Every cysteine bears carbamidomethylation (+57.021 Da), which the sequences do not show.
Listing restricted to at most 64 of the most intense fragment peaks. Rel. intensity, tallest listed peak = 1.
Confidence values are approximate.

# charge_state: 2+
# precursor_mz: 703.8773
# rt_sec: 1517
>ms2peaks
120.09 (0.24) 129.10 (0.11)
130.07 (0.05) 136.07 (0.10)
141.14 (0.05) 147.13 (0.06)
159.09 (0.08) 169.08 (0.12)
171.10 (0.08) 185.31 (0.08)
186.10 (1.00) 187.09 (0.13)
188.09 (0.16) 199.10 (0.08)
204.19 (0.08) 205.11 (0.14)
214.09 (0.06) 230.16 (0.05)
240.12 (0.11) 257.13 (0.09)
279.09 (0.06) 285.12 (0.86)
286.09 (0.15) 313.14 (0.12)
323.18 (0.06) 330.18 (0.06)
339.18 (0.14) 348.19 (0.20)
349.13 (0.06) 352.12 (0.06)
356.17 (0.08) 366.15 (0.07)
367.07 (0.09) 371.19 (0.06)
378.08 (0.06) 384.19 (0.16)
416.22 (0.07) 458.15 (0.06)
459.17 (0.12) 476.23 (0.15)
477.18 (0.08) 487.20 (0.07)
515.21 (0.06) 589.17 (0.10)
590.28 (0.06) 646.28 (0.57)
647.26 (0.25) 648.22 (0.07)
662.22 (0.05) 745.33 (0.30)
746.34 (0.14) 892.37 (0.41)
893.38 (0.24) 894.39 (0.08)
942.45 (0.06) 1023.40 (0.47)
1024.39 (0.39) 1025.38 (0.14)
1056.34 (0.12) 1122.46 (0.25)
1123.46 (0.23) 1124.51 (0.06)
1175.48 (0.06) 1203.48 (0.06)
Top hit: ANVVMFVGLQGSGK
How sure: 99%
Calculated mass: 1405.7388 Da; Error: +0.9 ppm; Intensity explained: 72%; Taxon: Drosophila melanogaster; Neutral mass: 1405.740 Da
Marked peaks:
  120.09 imm F
  129.10 y1-18
  147.13 y1
  169.08 b2-17
  186.10 b2 or y2-18
  204.19 y2
  257.13 a3
  285.12 b3
  330.18 y4-18
  348.19 y4
  356.17 a4
  366.15 b4-18
  367.07 b4-17
  384.19 b4
  458.15 y5-18
  459.17 y5-17
  476.23 y5
  487.20 a5
  515.21 b5
  589.17 y6
  646.28 y7
  647.26 y7 13C
  662.22 b6
  745.33 y8
  746.34 y8 13C
  892.37 y9
  893.38 y9 13C
  1023.40 y10
  1024.39 y10 13C
  1122.46 y11
  1123.46 y11 13C
  1203.48 b12

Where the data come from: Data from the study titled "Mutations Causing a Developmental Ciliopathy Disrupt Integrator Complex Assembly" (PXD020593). Species listed for the study: Drosophila melanogaster and Homo sapiens. Proteolysis was carried out with trypsin. Spectra were acquired on Orbitrap Fusion. The fragment scans are low resolution (about ±0.5 m/z).